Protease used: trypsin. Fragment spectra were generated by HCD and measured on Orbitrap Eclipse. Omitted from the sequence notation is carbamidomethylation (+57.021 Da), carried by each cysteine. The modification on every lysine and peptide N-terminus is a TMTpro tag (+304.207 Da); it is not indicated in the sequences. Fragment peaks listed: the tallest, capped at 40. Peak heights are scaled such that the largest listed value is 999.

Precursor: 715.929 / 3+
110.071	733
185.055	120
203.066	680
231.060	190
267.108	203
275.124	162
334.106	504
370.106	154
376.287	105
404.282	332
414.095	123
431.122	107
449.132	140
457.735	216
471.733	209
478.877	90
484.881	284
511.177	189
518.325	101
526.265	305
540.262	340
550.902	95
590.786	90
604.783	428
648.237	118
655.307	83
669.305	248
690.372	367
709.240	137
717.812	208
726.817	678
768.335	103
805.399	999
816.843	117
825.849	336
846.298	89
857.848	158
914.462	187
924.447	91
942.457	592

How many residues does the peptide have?
A total of 15 residues.

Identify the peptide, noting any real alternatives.
VNGDDHHEEDM[+15.9949]DMS[+79.9663]D (confidence 99%)

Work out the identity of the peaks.
imm H at 110.071; y2-98 at 203.066; int. DD at 231.060; int. HE at 267.108; int. HH at 275.124; y3-98 at 334.106; a1 at 376.287; b1 at 404.282; y4-98 at 449.132; b6^2 at 471.733; int. HEED at 511.177; b2 at 518.325; b7^2 at 540.262; b8^2 at 604.783; b9^2 at 669.305; b4 at 690.372; b10-18^2 at 717.812; b10^2 at 726.817; b5 at 805.399; b12^2 at 857.848; a6 at 914.462; b6-18 at 924.447; b6 at 942.457

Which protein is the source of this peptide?
Serine/arginine-rich splicing factor 11 (SRSF11, Q05519), residues 470 to 484.